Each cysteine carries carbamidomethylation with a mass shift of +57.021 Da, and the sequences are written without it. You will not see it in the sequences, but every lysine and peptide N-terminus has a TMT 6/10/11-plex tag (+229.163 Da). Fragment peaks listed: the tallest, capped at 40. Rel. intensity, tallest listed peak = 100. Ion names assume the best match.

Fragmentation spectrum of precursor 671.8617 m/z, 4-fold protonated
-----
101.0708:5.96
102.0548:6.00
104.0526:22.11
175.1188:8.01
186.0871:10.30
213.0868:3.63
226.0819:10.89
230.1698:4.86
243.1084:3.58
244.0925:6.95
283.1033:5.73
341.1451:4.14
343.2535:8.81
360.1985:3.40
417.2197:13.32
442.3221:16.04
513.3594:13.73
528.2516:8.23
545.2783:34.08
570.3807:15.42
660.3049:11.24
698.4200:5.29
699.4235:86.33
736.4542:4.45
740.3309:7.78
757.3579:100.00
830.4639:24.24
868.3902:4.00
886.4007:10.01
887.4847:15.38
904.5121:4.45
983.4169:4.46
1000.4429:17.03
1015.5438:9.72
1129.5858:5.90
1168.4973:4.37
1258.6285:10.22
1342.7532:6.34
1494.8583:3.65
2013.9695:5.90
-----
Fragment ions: 175.12 is y1 | 1494.86 is y11 | 887.48 is b12++ | 101.07 is imm. Q | 102.05 is imm. E | 230.17 is intact tag
Peptide: QSELSAEESPEKLGTSQLHR
Reliability: 0.60
Lower-ranked matches: EEIKSEPSKPDDPQNQR (0.05); none of these (0.35)
More than one sequence is compatible with the scan.
Precursor neutral mass: 2683.418 Da

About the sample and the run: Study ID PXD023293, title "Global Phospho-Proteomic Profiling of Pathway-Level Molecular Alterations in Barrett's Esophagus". The sample comes from Homo sapiens. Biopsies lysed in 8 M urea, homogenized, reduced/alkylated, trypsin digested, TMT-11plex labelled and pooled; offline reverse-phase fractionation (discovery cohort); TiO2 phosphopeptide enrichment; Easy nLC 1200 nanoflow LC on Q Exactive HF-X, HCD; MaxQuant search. The sample was digested using trypsin. What were the spectra measured on? Q Exactive HF-X. Charge deconvolution was applied to those fragments whose charge was readable.